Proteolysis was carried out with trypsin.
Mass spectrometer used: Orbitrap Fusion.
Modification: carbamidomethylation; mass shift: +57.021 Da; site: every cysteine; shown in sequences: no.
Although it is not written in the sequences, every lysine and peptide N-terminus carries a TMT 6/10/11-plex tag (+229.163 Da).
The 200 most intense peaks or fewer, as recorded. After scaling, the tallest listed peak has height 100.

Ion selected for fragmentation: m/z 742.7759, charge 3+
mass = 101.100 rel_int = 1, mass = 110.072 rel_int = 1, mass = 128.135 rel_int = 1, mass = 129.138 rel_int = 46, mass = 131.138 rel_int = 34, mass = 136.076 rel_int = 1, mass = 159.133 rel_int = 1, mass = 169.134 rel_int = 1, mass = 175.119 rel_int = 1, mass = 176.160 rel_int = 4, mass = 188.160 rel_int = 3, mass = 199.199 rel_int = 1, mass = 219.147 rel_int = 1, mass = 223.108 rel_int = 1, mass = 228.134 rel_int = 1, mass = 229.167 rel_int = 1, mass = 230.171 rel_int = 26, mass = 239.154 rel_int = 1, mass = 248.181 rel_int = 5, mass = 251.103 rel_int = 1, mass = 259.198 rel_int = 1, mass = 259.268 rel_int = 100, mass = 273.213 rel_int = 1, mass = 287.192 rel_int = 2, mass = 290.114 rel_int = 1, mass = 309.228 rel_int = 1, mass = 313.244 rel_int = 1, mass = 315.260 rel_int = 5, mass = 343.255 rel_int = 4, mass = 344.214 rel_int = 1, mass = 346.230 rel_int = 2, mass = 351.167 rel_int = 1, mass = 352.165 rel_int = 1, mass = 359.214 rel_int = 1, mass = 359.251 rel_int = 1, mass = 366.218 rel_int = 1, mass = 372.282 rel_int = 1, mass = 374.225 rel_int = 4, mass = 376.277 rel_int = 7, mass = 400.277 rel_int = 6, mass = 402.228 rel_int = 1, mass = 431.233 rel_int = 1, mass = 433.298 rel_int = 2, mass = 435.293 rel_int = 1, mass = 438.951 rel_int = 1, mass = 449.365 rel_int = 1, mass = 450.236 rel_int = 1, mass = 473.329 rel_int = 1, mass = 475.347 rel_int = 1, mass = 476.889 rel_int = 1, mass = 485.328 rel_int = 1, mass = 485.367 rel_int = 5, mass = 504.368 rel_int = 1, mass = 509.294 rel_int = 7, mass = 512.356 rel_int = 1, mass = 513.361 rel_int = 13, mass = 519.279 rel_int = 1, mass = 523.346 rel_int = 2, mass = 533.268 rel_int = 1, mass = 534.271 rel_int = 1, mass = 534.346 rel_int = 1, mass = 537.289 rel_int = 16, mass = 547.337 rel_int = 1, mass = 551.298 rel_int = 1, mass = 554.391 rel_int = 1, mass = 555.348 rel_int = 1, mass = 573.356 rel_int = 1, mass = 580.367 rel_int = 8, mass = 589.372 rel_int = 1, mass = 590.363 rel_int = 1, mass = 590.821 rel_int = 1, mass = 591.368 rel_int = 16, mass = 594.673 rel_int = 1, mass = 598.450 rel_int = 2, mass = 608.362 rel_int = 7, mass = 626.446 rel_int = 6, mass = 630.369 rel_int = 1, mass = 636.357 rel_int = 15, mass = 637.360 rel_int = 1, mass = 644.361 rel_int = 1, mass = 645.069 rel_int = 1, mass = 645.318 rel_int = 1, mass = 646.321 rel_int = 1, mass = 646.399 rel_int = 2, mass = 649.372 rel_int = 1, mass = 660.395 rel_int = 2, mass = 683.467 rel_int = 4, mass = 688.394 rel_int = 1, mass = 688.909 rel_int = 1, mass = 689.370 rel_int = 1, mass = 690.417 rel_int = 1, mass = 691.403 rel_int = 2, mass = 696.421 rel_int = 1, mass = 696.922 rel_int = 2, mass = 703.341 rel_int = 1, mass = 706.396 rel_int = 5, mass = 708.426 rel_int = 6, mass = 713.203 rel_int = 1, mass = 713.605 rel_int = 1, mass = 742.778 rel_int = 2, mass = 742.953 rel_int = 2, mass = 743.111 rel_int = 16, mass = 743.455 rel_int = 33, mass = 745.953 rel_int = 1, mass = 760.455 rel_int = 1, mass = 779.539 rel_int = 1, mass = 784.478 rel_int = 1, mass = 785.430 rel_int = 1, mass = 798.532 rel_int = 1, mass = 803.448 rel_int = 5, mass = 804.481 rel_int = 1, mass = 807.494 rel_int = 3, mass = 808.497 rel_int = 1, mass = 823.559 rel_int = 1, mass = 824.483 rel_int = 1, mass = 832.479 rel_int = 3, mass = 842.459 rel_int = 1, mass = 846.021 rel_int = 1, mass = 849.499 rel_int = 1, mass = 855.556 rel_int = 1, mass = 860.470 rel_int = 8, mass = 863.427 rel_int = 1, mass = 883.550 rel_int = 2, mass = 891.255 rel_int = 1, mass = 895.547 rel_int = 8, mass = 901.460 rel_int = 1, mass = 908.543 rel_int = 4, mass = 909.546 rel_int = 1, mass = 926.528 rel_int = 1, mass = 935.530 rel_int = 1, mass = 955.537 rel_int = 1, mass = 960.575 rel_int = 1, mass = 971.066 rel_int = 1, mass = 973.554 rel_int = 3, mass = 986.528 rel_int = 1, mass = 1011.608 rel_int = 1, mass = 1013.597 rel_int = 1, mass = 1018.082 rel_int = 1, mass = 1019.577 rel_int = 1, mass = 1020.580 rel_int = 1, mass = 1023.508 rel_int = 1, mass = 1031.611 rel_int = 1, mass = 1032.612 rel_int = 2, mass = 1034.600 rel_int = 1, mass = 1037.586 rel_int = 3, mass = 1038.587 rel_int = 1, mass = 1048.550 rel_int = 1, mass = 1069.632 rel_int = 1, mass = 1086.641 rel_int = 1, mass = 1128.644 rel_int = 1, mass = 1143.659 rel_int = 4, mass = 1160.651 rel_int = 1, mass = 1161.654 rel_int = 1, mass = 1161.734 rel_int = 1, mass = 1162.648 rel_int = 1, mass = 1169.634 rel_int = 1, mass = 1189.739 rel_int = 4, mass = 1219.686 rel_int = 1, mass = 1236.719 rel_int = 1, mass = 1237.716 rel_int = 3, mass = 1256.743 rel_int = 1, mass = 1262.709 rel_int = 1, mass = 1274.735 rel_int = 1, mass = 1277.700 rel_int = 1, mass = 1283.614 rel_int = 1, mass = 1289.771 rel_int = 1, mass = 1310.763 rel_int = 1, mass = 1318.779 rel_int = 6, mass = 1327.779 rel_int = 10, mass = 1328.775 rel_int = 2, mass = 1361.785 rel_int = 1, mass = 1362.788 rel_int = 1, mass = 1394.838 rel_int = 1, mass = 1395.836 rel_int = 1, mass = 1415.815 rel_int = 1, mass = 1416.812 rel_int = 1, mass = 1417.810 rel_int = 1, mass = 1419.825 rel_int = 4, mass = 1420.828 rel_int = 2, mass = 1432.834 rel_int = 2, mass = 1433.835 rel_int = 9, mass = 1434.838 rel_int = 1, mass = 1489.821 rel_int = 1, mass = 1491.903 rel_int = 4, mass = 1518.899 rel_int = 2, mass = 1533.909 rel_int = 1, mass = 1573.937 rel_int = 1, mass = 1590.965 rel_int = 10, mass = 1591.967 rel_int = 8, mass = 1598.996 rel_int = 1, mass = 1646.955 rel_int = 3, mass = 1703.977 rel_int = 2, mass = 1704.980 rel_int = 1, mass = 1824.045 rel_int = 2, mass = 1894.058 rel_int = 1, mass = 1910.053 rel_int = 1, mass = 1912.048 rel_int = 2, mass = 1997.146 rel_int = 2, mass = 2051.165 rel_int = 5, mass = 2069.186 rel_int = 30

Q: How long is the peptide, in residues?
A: The peptide is 14 residues long.

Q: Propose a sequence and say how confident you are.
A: GSYVPVKETVQGFK - 99%

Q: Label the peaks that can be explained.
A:
ion	m/z
y1 +K	376.277
y2 +F	523.346
y3 +G	580.367
y4 +Q	708.426
y5 +V	807.494
y6 +T	908.543
y7 +E	1037.586
y8 +K	1394.838
y10 +PV	1590.965
b1 +G	287.192
b2 +S	374.225
b3 +Y	537.289
b4 +V	636.357
b6 +PV	832.479
b7 +K	1189.739
b8 +E	1318.779
b9 +T	1419.825
b10 +V	1518.899
b11 +Q	1646.955
b12 +G	1703.977
y1-NH3	359.251
y4-H2O	690.417
y4-NH3	691.403
y7-H2O	1019.577
y10-NH3	1573.937
b3-H2O	519.279
a1	259.198
a2	346.230
a3	509.294
a4	608.362
a6	804.481
parent^3+	742.778
internal PVK	554.391
internal PVKET	784.478
internal PVKETV	883.550
immonium Y	136.076
intact tag	230.171
reporter	128.135
reporter	129.138
reporter	131.138
b4 M+1	637.360
y5 M+1	808.497
y6 M+1	909.546
y7-H2O M+1	1020.580
y7 M+1	1038.587
y8 M+1	1395.836
b9 M+1	1420.828
y10 M+1	1591.967
b12 M+1	1704.980

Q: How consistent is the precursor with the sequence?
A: m/z calculated: 742.7749. Resulting error: +1.4 ppm.

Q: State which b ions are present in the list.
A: b1, b2, b3, b4, b6, b7, b8, b9, b10, b11 and b12.